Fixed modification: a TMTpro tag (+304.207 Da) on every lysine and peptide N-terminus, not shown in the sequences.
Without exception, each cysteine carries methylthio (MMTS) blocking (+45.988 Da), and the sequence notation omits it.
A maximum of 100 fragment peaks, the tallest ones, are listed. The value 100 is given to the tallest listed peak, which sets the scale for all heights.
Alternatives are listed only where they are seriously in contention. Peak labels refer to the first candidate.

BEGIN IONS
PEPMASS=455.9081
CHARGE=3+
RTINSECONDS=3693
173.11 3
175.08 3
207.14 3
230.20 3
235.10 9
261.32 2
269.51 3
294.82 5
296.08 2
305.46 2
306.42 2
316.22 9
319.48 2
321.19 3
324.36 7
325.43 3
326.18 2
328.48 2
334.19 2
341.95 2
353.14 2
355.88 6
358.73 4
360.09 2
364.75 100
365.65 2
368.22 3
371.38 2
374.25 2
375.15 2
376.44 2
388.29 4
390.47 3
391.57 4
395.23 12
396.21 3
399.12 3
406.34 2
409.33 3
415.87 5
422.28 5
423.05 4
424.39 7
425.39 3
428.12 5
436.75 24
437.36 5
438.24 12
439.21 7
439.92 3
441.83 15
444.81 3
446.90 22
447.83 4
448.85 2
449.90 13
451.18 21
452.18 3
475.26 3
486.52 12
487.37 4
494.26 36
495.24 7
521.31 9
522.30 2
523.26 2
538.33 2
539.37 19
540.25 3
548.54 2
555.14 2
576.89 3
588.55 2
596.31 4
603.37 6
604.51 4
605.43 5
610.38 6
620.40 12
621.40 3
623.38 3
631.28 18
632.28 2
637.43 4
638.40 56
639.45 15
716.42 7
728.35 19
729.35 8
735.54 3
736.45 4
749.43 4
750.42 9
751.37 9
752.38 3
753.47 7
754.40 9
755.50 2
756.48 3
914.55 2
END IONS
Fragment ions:
- y1, 175.08
- y5²⁺, 316.22
- y6²⁺, 364.75
- y3, 395.23
- y3 isotope, 396.21
- b5²⁺, 436.75
- p-H2O³⁺, 449.90
- b6²⁺, 486.52
- y4, 494.26
- y4 isotope, 495.24
- b2-H2O, 521.31
- b2-H2O isotope, 522.30
- b2, 539.37
- b2 isotope, 540.25
- b8²⁺, 596.31
- a3, 610.38
- b3-H2O, 620.40
- b3-H2O isotope, 621.40
- y5, 631.28
- y5 isotope, 632.28
- b3, 638.40
- b3 isotope, 639.45
- y6, 728.35
- y6 isotope, 729.35
- b4, 735.54
Proposed peptide: FSVPHVCAR
Match probability: 0.99
Monoisotopic mass: 1364.7018 Da
Cleavages seen: 6 of 8
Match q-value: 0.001
Species: Homo sapiens
Neutral mass: 1364.702 Da

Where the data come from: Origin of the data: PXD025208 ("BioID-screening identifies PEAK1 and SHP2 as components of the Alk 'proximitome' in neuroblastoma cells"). The specimen is from Homo sapiens. Cleavage enzyme: trypsin. MS2 spectra: CID, acquired on Orbitrap Fusion Lumos. Fragment tolerance: 0.5 m/z.